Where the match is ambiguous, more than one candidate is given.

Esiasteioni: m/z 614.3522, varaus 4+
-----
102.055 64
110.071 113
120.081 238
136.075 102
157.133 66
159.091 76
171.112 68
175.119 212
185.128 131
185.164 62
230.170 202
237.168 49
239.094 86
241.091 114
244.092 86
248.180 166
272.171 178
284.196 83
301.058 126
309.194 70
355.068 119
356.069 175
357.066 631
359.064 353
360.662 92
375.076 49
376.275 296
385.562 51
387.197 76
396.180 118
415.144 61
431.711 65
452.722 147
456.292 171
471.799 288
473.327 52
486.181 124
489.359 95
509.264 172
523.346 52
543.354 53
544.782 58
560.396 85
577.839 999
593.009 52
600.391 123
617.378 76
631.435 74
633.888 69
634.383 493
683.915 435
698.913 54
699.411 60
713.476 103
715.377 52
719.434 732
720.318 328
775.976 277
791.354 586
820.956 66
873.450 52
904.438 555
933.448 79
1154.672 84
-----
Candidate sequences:
1. [TMT6plex]-NTC[Carbamidomethyl]DALIAVLPDK[TMT6plex]EPALR, probability 99%
Modifications: a TMT 6/10/11-plex tag on the N-terminus, carbamidomethylation on C3 and a TMT 6/10/11-plex tag on K13; Elemental formula: C102[13C]8H186N26[15N]2O32S; Explained intensity: 53%; Backbone bonds with an ion: 10 of 17; Precursor neutral mass: 2453.380 Da; Order not shown by the fragments: N1-D4, P11-D12, K13-E14, P15-L17
Fragment ions:
102.055 → immonium E
157.133 → int. AL-28
171.112 → int. AV
175.119 → y1
185.128 → int. AL
230.170 → whole tag
284.196 → int. IAV
385.562 → y8^3
456.292 → y4
471.799 → y6^2
577.839 → y8^2
634.383 → y9^2
683.915 → y10^2
719.434 → y11^2
720.318 → b4
775.976 → y12^2
791.354 → b5
904.438 → b6
1154.672 → y8

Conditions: Source organism: Oceanidesulfovibrio marinus. Conditions of this sample: run type: fraction series; strain: CS1; material: cells. Enzymatic digestion was performed using trypsin. The instrument was Q Exactive Plus, and the fragmentation method was HCD.